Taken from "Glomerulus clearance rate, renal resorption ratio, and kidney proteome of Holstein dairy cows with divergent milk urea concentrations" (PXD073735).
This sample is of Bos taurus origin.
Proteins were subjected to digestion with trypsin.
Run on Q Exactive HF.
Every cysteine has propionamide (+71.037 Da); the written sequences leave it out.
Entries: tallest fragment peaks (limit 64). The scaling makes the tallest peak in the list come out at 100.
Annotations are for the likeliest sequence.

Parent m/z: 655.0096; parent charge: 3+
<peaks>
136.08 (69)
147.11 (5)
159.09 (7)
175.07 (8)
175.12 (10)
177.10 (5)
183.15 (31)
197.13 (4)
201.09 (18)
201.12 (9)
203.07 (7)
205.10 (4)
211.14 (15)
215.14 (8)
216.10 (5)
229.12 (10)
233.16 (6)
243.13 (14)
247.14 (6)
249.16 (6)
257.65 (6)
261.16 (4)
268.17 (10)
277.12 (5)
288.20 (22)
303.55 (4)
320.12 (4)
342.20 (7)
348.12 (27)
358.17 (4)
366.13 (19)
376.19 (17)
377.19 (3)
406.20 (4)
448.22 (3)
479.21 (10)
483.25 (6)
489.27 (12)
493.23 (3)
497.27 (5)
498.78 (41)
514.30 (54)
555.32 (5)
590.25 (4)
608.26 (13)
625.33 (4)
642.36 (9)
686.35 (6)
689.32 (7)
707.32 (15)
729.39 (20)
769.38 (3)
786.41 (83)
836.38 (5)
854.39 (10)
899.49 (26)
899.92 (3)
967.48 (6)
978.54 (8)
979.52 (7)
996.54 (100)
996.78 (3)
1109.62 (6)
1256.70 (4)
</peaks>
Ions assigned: immonium Y = 136.08; a2 = 175.07; y1 = 175.12; LP-CO internal = 183.15; EV-CO internal = 201.12; b2 = 203.07; LP internal = 211.14; IE-CO internal = 215.14; SQ internal = 216.10; EV internal = 229.12; FL-CO internal = 233.16; IE internal = 243.13; VF internal = 247.14; y4^2 = 257.65; FL internal = 261.16; PLG internal = 268.17; y2 = 288.20; IEV internal = 342.20; b3-H2O = 348.12; b3 = 366.13; EVF internal = 376.19; YIE internal = 406.20; b4 = 479.21; PLGSQ internal = 483.25; IEVF internal = 489.27; SYIE internal = 493.23; y4-NH3 = 497.27; y9^2 = 498.78; y4 = 514.30; y10^2 = 555.32; b5-H2O = 590.25; b5 = 608.26; y5-NH3 = 625.33; y5 = 642.36; b6-H2O = 689.32; b6 = 707.32; y6 = 729.39; y7-NH3 = 769.38; y7 = 786.41; b7-H2O = 836.38; b7 = 854.39; y8 = 899.49; b8 = 967.48; y9-H2O = 978.54; y9-NH3 = 979.52; y9 = 996.54; y10 = 1109.62; y11 = 1256.70
Candidate: DSYIEVFLPLGSQPELR (prob. 0.99)
Modifications: none
Molecular formula: C90H139N21O28
Share of listed intensity explained: 90%
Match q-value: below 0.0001
Protein match: Acyl-coenzyme A thioesterase 9, mitochondrial (ACOT9, Q3SWX2)
Position in protein: 83-99
Residues the ladder does not order: D1-S2, P14-E15